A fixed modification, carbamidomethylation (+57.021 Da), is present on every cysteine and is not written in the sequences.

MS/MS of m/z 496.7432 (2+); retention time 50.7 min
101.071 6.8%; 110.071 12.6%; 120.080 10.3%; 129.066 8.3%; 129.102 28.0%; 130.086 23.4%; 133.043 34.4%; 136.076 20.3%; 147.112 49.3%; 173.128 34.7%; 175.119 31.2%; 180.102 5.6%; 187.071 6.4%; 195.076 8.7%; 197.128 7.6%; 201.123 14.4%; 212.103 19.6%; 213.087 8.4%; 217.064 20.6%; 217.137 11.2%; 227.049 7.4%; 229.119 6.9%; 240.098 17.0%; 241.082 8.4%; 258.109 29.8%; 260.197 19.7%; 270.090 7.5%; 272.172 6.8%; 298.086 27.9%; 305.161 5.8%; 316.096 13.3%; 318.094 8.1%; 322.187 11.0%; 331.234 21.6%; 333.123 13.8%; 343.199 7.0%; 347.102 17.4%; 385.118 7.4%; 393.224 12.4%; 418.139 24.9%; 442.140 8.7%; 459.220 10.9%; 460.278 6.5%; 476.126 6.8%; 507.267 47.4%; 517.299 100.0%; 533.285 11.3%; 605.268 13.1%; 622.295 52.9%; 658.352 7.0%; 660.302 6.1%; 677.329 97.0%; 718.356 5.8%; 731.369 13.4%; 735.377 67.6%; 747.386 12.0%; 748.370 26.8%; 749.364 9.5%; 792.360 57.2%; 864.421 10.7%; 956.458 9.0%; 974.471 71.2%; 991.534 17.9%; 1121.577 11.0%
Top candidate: QELDNAFR (0.99)
Mods: none; Source protein: Coiled-coil domain-containing protein 39 (g.26357, A0A1B6ELZ2); Protein positions: 593-600; Precursor neutral mass: 991.472 Da
Interpreted peaks:
| m/z | ion |
|---|---|
| 175.119 | y1 |
| 322.187 | y2 |
| 393.224 | y3 |
| 507.267 | y4 |
| 622.295 | y5 |
| 735.377 | y6 |
| 864.421 | y7 |
| 258.109 | b2 |
| 305.161 | y2-NH3 |
| 605.268 | y5-NH3 |
| 718.356 | y6-NH3 |
| 240.098 | b2-H2O |
| 241.082 | b2-NH3 |
| 101.071 | a1 |
| 343.199 | a3 |
| 120.080 | F immonium |

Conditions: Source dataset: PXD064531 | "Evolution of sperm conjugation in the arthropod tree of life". Experimental condition: organism: Cuerna striata; material: spermatostyles (pooled from several males); extract: SDS-PAGE gel slice, in-gel tryptic digest; fraction: gel slice 2. Digestion was done with trypsin. For these measurements the instrument was Orbitrap Fusion Lumos.